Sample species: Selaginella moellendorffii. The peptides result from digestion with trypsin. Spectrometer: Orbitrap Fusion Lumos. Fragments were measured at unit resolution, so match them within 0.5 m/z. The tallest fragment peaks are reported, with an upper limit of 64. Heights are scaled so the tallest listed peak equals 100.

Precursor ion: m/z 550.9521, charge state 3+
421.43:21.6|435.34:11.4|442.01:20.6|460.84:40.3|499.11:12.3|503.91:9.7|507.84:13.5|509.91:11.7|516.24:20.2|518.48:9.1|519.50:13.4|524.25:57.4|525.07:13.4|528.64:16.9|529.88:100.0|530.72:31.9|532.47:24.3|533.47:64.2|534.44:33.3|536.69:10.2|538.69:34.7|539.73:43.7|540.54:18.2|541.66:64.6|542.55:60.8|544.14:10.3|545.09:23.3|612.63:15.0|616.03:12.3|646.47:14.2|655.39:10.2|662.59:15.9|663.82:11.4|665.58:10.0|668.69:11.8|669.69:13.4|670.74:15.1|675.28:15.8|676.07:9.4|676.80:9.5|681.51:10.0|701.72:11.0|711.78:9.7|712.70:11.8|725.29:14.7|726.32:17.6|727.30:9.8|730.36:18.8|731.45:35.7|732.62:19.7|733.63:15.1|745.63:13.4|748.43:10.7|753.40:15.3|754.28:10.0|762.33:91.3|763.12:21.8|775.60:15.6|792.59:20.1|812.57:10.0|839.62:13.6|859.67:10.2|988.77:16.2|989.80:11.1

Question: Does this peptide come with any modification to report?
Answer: Yes (oxidation on M13).

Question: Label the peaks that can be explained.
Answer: 421.43 (y3), 460.84 (b9++), 499.11 (y7++), 533.47 (b10-H2O++), 541.66 (b5), 612.63 (y10++), 616.03 (b11++), 655.39 (b7), 665.58 (b12++), 731.45 (y5), 732.62 (y5 isotope), 762.33 (y13++), 792.59 (b8), 859.67 (y6)

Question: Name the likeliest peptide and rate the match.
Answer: KGELLGGHQYFVM(ox)R [very strong]

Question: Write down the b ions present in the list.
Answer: b5, b7, b8, b9, b11 and b12.